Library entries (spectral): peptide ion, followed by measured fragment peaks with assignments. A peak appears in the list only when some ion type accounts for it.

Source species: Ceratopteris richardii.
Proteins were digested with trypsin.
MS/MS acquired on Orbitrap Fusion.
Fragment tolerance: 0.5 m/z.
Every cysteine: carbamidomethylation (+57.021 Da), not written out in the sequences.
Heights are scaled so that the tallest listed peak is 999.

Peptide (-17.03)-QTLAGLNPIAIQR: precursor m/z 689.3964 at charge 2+
  487.26 : 526 "y4"
  567.23 : 766 "b6"
  633.98 : 412 "y12++"
  680.15 : 999 "prec-H2O++"
  697.41 : 600 "y6"
  811.43 : 700 "y7"
  964.55 : 402 "y9-NH3"
  1075.60 : 527 "b11"
Posterior probability: 0.99

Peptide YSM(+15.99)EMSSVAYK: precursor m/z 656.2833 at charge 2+
  310.07 : 91 "y2"
  381.11 : 222 "y3"
  480.16 : 149 "y4"
  508.99 : 114 "b4-H2O"
  527.08 : 112 "b4"
  531.26 : 715 "y9++"
  574.73 : 173 "y10++"
  646.97 : 999 "prec-H2O++"
  785.11 : 299 "y7"
  786.16 : 177 "y7 13C"
  914.19 : 539 "y8"
  915.17 : 349 "y8 13C"
  1002.12 : 116 "b9"
  1061.16 : 202 "y9"
  1062.24 : 126 "y9 13C"
  1148.15 : 137 "y10"
Posterior probability: 0.99

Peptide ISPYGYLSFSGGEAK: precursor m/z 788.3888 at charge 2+
  681.16 : 37 "b6"
  682.18 : 14 "b6 13C"
  688.37 : 999 "y13++"
  695.16 : 27 "y7"
  696.14 : 13 "y7 13C"
  731.79 : 80 "y14++"
  779.05 : 33 "prec-H2O++"
  782.24 : 26 "y8"
  895.18 : 51 "y9"
  896.22 : 26 "y9 13C"
  1028.28 : 12 "b9"
  1058.25 : 23 "y10"
  1375.31 : 27 "y13"
Posterior probability: 0.99

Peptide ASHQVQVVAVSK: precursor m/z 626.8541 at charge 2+
  234.13 : 160 "y2"
  523.03 : 370 "b5"
  547.90 : 815 "y10++"
  617.35 : 999 "prec-H2O++"
  713.18 : 154 "y7-NH3"
  730.17 : 327 "y7"
  829.33 : 672 "y8"
  957.36 : 376 "y9"
  1019.24 : 162 "b10"
Posterior probability: 0.99